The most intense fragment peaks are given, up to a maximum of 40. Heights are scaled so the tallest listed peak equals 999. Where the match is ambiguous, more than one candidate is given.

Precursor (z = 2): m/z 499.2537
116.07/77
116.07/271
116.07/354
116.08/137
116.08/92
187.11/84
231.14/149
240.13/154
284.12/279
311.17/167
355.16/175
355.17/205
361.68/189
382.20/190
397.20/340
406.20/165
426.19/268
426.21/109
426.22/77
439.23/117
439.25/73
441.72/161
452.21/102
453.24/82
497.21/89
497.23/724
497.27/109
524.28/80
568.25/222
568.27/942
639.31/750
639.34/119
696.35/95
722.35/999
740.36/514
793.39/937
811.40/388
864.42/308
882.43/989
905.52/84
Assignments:
* 116.07 = y1
* 187.11 = y2
* 284.12 = b3
* 355.16 = b4
* 426.19 = b5
* 497.23 = b6
* 568.27 = b7
* 639.31 = b8
* 740.36 = b9
* 811.40 = b10
* 882.43 = b11
* 240.13 = y3-H2O
* 722.35 = b9-H2O
* 793.39 = b10-H2O
* 864.42 = b11-H2O
* 311.17 = int. PAAA
Peptide: DPAAAAAATAAP
Estimated probability: 0.98
Alternatives: -
Molecular formula: C42H68N12O16; Calculated monoisotopic mass: 996.4876 Da; Intensity explained: 71%; Bonds covered: 9 of 11; Source protein: Eukaryotic translation initiation factor 3 subunit F (EIF3F, O00303); Order taken from the database: D1-A3

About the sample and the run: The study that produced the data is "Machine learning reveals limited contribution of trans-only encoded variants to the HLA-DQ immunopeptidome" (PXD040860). The sample derives from Homo sapiens. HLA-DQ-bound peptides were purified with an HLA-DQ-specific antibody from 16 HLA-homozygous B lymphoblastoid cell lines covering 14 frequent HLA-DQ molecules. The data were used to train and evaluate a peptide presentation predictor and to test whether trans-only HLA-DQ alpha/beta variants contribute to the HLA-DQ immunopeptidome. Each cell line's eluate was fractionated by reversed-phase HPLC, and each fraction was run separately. Conditions of this sample: run type: fraction series; strain: IHW09090; material: HLA-homozygous B lymphoblastoid cells; medium: RPMI with 15% fetal bovine serum and sodium pyruvate; extract: HLA-DQ-bound peptides (SPVL3 antibody affinity eluate); fraction: RP-HPLC fraction 16. Protease: none. The experiment used TripleTOF 5600 as its mass spectrometer.